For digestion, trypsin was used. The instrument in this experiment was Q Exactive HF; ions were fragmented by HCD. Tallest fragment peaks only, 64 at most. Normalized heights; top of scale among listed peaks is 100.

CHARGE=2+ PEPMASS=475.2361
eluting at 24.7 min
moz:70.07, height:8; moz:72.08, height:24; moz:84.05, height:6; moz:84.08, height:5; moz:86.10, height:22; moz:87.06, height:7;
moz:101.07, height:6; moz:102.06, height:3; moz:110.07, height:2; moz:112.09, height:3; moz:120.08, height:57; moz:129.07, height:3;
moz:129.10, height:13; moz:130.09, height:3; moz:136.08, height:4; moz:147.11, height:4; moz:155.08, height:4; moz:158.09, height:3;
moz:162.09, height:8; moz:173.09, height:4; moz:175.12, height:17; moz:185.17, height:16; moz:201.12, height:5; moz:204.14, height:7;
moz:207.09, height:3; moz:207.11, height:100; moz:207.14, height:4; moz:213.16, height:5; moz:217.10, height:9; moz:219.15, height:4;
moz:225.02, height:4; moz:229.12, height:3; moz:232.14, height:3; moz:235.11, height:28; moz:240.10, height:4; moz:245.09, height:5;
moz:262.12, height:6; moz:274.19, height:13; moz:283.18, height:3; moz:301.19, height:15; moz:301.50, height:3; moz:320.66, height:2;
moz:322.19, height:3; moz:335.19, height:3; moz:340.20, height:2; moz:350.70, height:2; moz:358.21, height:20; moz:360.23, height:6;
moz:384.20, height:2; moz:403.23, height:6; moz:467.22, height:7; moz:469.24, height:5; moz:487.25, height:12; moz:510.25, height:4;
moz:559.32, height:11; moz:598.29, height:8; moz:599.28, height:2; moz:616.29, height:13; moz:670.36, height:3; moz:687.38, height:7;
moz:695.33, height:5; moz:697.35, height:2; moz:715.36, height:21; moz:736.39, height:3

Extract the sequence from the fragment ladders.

The 2+ precursor at m/z 475.2361 corresponds to a neutral mass of 948.458 Da.

Here is the y series, read from the C-terminus and starting from water plus a proton (19.018):
y1 147.11: +128.09 = K
y2 204.14: +57.03 = G
y3 301.19: +97.05 = P
y4 358.21: +57.02 = G
y5 487.25: +129.04 = E
y6 616.29: +129.04 = E
y7 715.36: +99.07 = V
From the last y ion to the whole peptide (MH+): 234.10 = a gap that fits A + Y, or F + S, or H + P (order open)

Putting the steps together: [gap 234.10]VEEGPGK. This is not a full sequence.

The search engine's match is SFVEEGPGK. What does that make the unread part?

Gap 234.10 -> SF (234.100)
The peptide's calculated mass is 948.455 Da.

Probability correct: 99%
Peak labels: 207.11: a2, 120.08: Imm-F, 235.11: b2, 72.08: Imm-V, 715.36: y7, 358.21: y4, 301.19: y3, 616.29: y6, 129.10: y1-H2O, 487.25: y5, 217.10: b2-H2O, 598.29: y6-H2O, 70.07: Imm-P, 204.14: y2, 84.05: Imm-E-H2O, 201.12: internal-VE-CO, 84.08: Imm-K-NH3, 469.24: y5-H2O, 155.08: internal-GP, 147.11: y1, 130.09: y1-NH3, 229.12: internal-VE, 283.18: y3-H2O, 102.06: Imm-E, 697.35: y7-H2O, 340.20: y4-H2O